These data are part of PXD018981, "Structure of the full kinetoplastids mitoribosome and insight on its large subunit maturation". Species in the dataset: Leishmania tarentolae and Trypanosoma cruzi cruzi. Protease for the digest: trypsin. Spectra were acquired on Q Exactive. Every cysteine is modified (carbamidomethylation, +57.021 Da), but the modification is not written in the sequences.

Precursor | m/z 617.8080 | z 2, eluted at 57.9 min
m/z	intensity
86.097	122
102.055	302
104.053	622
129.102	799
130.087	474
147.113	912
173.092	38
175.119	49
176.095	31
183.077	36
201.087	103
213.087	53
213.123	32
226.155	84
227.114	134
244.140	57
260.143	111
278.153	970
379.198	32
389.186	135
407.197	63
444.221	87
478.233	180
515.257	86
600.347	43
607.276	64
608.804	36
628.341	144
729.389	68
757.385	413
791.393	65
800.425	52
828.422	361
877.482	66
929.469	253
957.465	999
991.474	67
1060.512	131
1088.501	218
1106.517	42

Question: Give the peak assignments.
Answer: 86.097 -> imm L/I, 102.055 -> imm E, 104.053 -> imm M, 129.102 -> y1-18, 130.087 -> y1-17, 147.113 -> y1, 173.092 -> internal AE-28, 183.077 -> internal AE-18, 201.087 -> internal AE, 227.114 -> b2-17, 244.140 -> b2, 260.143 -> y2-18, 278.153 -> y2, 379.198 -> b7^2+, 389.186 -> y3-18, 407.197 -> y3, 444.221 -> b4, 478.233 -> y4, 515.257 -> b5, 600.347 -> a6, 607.276 -> y5, 608.804 -> precursor-18^2+, 628.341 -> b6, 729.389 -> a7, 757.385 -> b7, 791.393 -> y7, 800.425 -> a8, 828.422 -> b8, 929.469 -> a9, 957.465 -> b9, 991.474 -> y9, 1060.512 -> a10, 1088.501 -> b10

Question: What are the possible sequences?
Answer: SRAEAIEAEMK
Posterior probability: 0.99